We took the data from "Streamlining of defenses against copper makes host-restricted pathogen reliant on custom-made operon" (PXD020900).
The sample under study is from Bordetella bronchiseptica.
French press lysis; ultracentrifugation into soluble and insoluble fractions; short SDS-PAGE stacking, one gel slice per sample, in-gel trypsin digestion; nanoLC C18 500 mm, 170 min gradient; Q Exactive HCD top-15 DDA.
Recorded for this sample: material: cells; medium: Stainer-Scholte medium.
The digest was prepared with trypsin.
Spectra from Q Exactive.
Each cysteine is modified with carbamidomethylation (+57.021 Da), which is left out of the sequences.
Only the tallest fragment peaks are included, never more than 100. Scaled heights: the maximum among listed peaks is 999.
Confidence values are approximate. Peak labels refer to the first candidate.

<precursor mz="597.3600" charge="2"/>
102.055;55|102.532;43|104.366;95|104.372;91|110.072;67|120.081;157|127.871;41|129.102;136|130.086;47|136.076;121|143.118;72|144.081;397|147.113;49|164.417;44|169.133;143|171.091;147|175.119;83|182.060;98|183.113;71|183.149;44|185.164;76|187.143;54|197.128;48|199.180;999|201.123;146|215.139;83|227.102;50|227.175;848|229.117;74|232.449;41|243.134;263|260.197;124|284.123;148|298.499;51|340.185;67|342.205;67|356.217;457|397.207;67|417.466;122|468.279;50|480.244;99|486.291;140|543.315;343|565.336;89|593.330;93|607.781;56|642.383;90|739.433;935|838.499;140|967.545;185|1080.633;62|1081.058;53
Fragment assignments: 147.113 [y1+ +K], 260.197 [y2+ +L], 486.291 [y4+ +PE], 543.315 [y5+ +G], 642.383 [y6+ +V], 739.433 [y7+ +P], 838.499 [y8+ +V], 967.545 [y9+ +E], 1080.633 [y10+ +L], 227.175 [b2+ +IL], 356.217 [b3+ +E], 129.102 [y1-H2O+], 130.086 [y1-NH3+], 468.279 [y4-H2O+], 199.180 [a2+], 169.133 [int. VP-CO], 197.128 [int. VP], 201.123 [int. EV-CO], 215.139 [int. LE-CO], 227.102 [int. PE], 229.117 [int. EV], 243.134 [int. LE], 284.123 [int. GPE], 340.185 [int. PEL], 342.205 [int. LEV], 397.207 [int. GPEL], 480.244 [int. PVGPE], 593.330 [int. PVGPEL], 102.055 [imm(E)]
Top candidate: ILEVPVGPELK (confident, 99%)
Error: -1.1 ppm | Matched intensity: 74% | Source protein: ATP synthase subunit alpha (atpA, Q7WEM7) | Protein positions: 94-104 | Protein's organism: Bordetella bronchiseptica | Precursor neutral mass: 1192.705 Da | Residues the ladder does not order: P8-E9